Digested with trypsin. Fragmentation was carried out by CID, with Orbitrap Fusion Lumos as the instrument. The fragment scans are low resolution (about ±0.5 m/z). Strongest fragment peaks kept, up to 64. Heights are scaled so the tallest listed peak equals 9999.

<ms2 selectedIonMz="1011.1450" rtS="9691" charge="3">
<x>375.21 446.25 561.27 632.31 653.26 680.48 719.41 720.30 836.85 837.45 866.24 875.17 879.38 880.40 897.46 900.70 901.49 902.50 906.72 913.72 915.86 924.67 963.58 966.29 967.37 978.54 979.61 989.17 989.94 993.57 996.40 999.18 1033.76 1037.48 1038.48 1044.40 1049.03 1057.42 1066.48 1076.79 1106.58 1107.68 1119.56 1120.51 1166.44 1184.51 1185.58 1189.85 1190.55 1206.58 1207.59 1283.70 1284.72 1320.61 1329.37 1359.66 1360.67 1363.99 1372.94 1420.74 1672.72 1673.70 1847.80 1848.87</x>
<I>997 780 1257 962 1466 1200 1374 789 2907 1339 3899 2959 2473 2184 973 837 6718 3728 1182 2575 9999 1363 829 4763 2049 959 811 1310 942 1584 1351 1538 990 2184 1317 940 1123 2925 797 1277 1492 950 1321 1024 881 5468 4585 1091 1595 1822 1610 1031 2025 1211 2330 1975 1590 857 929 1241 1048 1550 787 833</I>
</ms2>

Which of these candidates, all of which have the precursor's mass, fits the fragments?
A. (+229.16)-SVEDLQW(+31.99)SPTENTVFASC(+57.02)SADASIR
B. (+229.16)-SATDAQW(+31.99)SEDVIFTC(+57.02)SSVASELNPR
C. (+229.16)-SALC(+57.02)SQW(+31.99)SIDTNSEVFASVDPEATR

A. Series b and y, matched ions: 15 for A, 2 for B and 2 for C.

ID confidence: 0.90
Peaks accounted for: 901.49 = b6; 1184.51 = y11; 966.29 = y9; 1185.58 = y11 isotope; 866.24 = b13-H2O^2; 902.50 = b6 isotope; 875.17 = b13^2; 913.72 = y17^2; 879.38 = y8; 1329.37 = b22^2; 1037.48 = y10; 967.37 = y9 isotope; 1284.72 = b21-H2O^2; 1206.58 = b8; 1207.59 = b8 isotope; 719.41 = y7; 924.67 = b14^2; 1119.56 = b7; 1038.48 = y10 isotope; 989.17 = b15-H2O^2; 561.27 = y5; 1283.70 = y12; 1120.51 = b7 isotope; 375.21 = y3; 1033.76 = b16^2; 632.31 = y6; 1372.94 = b23^2; 1166.44 = y11-H2O; 1848.87 = b14 isotope; 720.30 = y7 isotope; 1847.80 = b14; 446.25 = y4